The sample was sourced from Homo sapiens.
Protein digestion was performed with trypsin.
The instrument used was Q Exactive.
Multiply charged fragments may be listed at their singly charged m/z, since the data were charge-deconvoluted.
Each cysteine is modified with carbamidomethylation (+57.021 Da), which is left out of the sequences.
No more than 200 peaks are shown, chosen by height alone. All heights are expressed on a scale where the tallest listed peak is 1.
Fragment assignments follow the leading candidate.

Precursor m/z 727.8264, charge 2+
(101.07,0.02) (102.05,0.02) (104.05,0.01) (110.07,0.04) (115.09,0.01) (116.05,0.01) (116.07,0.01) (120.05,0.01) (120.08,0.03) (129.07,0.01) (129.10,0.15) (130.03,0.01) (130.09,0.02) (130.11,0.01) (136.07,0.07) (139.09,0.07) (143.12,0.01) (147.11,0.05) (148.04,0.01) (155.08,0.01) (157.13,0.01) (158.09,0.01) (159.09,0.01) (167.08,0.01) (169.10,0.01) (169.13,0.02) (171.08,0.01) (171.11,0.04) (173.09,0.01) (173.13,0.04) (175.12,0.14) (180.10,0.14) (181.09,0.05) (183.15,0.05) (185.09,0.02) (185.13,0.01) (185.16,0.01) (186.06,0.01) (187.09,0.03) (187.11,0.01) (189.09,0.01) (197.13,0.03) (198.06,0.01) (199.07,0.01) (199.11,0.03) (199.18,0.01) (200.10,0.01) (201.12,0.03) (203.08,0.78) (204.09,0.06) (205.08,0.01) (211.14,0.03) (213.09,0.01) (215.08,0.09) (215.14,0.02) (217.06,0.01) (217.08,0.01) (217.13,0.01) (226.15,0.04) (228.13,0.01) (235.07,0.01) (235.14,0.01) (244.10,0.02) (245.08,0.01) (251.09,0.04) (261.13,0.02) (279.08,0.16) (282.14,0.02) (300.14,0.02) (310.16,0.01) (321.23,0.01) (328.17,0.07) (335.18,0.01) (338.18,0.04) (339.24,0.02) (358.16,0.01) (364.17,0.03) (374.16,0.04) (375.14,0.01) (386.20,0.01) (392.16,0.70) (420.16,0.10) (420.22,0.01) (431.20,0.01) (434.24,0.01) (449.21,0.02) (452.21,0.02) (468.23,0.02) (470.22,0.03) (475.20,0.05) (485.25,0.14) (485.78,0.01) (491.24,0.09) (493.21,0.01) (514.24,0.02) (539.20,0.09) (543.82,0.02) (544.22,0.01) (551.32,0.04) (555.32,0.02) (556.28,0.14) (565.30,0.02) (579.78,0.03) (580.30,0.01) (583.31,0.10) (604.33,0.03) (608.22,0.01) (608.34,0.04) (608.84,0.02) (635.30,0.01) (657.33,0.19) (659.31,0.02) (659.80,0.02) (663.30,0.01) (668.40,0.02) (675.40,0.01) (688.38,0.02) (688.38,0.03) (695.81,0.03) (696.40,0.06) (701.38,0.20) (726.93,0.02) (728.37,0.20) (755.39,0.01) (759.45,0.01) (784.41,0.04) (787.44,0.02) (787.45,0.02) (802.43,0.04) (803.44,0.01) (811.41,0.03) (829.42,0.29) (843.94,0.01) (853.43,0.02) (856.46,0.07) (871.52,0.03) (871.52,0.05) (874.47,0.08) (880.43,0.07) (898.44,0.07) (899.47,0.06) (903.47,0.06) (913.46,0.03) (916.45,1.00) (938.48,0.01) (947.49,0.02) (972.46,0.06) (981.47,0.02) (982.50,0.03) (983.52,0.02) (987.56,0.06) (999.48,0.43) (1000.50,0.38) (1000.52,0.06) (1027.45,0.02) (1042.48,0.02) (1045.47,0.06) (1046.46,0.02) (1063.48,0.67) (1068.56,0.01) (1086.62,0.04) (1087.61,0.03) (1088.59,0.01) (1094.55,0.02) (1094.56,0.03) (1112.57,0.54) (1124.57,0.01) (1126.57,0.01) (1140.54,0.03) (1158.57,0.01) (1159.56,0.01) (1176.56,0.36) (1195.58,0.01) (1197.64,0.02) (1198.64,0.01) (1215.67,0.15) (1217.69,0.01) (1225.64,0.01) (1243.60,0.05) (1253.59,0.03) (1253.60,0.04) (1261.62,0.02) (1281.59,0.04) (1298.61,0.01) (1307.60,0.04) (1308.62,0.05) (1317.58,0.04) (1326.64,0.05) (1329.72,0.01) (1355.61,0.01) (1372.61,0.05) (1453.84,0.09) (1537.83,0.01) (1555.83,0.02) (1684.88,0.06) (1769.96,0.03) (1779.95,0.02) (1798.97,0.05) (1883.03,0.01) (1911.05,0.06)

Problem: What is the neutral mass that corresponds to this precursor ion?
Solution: First m/z − 1.00728, then × 2: 1453.638 Da.

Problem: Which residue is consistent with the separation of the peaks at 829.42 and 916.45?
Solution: Taking the difference yields 87.03, in agreement with serine (S), residue mass 87.03.

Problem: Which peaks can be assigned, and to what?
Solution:
- 175.12: y1
- 338.18: y2
- 485.25: y3
- 556.28: y4
- 657.33: y5
- 829.42: y7
- 916.45: y8
- 1063.48: y9
- 1176.56: y10
- 1307.60: y11
- 279.08: b2
- 392.16: b3
- 539.20: b4
- 158.09: y1-17
- 468.23: y3-17
- 811.41: y7-18
- 898.44: y8-18
- 999.48: y9-64
- 1045.47: y9-18
- 1112.57: y10-64
- 579.78: y10-18^2+
- 1243.60: y11-64
- 215.08: b2-64
- 328.17: b3-64
- 374.16: b3-18
- 475.20: b4-64
- 608.22: b5-18
- 120.05: a1
- 251.09: a2
- 364.17: a3
- 155.08: int TA-18
- 171.08: int ST-18
- 173.09: int TA
- 189.09: int ST
- 217.06: int M[Oxidation]S-18
- 235.07: int M[Oxidation]S
- 261.13: int LM[Oxidation]
- 104.05: Imm-M
- 120.08: Imm-F
- 136.07: Imm-Y

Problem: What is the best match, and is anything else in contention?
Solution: M[Oxidation]MLM[Oxidation]STATAFYR (95%); or MM[Oxidation]LM[Oxidation]STATAFYR (5%)
The peaks do not settle the modification site.

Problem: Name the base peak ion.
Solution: The ion at m/z 916.45 is y8, corresponding to the last 8 residues (STATAFYR), charge 1+.

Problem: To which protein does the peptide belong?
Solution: Microsomal glutathione S-transferase 1 (MGST1, P10620), residues 27 to 38.

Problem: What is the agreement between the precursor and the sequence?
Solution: That is an error of -1.5 ppm, since the calculated m/z is 727.8275.

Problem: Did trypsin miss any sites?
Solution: Zero missed sites.